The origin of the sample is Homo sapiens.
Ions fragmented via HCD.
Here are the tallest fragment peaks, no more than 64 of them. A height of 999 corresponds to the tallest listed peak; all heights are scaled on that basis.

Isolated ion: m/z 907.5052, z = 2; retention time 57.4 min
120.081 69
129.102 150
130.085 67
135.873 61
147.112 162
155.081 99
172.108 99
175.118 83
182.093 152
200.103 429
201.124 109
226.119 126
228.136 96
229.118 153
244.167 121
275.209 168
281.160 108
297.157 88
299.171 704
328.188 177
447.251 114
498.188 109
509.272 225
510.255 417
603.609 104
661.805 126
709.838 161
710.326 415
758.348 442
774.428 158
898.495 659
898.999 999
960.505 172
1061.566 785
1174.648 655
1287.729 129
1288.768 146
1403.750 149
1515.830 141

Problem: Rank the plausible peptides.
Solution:
#1 QAVLDLLTWQELEKK 0.99

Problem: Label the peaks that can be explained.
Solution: 147.112 is y1 | 275.209 is y2 | 774.428 is y6 | 960.505 is y7 | 1061.566 is y8 | 1174.648 is y9 | 1287.729 is y10 | 1515.830 is y12 | 200.103 is b2 | 299.171 is b3 | 129.102 is y1-H2O | 130.085 is y1-NH3 | 182.093 is b2-H2O | 281.160 is b3-H2O | 509.272 is b5-H2O | 510.255 is b5-NH3 | 172.108 is a2 | 898.495 is prec-H2O(2+) | 898.999 is prec-NH3(2+) | 201.124 is internal LD-CO | 229.118 is internal LD | 328.188 is internal VLD

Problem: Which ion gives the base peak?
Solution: m/z 898.999 is identified as prec-NH3(2+), representing the whole peptide after loss of ammonia.

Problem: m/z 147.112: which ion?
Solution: Assignment for m/z 147.112: y1, i.e. the last residue (K), charge 1+.

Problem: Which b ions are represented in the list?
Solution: b2 and b3.